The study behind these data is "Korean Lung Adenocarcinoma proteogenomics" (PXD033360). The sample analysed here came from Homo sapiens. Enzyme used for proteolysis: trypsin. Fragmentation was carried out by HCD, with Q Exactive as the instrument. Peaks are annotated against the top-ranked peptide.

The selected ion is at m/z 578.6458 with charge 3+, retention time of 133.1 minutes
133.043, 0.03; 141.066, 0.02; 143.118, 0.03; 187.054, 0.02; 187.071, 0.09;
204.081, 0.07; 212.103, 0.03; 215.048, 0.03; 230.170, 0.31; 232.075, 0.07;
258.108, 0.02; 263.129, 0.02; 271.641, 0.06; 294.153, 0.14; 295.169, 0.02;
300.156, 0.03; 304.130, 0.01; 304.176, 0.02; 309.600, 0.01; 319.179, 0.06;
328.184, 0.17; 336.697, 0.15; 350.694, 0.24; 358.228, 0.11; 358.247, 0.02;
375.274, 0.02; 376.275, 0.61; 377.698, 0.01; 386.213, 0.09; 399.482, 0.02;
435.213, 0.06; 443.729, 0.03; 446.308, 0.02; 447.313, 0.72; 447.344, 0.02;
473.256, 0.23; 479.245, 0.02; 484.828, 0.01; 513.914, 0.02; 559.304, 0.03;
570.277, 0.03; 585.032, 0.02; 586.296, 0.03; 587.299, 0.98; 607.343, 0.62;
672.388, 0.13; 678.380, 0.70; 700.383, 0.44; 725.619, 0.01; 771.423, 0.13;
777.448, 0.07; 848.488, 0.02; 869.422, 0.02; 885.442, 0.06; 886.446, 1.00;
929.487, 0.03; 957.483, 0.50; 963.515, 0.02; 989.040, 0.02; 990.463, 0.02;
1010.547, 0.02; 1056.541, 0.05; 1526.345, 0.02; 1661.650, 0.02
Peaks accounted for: 376.275: y(1)+ | 447.313: y(2)+ | 607.343: y(3)+ | 304.176: y(3)++ | 678.380: y(4)+ | 777.448: y(5)+ | 848.488: y(6)+ | 963.515: y(7)+ | 358.228: b(1)+ | 473.256: b(2)+ | 587.299: b(3)+ | 700.383: b(4)+ | 771.423: b(5)+ | 886.446: b(6)+ | 957.483: b(7)+ | 570.277: b(3)-NH3+ | 869.422: b(6)-NH3+ | 559.304: a(3)+ | 672.388: a(4)+ | 929.487: a(7)+ | 187.071: int(AD) | 204.081: int(AC[Carbamidomethyl]-CO) | 232.075: int(AC[Carbamidomethyl]) | 258.108: int(ADA) | 300.156: int(IAD) | 133.043: immonium C(cam) | 230.170: whole tag
Candidate: [TMT6plex]-QDNIADAVAC[Carbamidomethyl]AK[TMT6plex]
Est. probability: 99%
Modifications: a TMT 6/10/11-plex tag on the N-terminus, carbamidomethylation on C10 and a TMT 6/10/11-plex tag on K12
Calculated monoisotopic mass: 1732.9184 Da
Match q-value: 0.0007
Protein's organism: Homo sapiens
Cleavage: one end was not made by the enzyme
Residues the ladder does not order: none